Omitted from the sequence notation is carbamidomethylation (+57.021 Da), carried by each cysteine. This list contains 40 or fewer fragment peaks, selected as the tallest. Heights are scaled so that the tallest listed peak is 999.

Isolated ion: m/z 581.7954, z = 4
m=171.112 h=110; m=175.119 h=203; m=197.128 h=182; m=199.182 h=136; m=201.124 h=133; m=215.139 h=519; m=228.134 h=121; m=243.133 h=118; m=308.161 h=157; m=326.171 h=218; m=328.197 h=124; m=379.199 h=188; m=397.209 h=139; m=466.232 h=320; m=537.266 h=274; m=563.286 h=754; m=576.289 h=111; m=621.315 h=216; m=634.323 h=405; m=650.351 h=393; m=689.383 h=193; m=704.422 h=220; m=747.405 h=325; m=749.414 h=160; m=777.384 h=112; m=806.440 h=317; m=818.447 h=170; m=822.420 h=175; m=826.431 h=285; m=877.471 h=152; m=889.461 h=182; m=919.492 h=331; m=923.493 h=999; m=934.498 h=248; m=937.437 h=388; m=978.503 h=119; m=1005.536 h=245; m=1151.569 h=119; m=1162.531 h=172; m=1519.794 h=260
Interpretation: TPEKDPASFLSPMPHVQSVEK
How sure: possible, 60%
What each peak is: 689.383 (y6), 826.431 (y7), 923.493 (y8), 1151.569 (y10), 576.289 (y10++), 171.112 (a2)

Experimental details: The material is from Schistosoma mansoni. Peptides were generated by digestion with trypsin.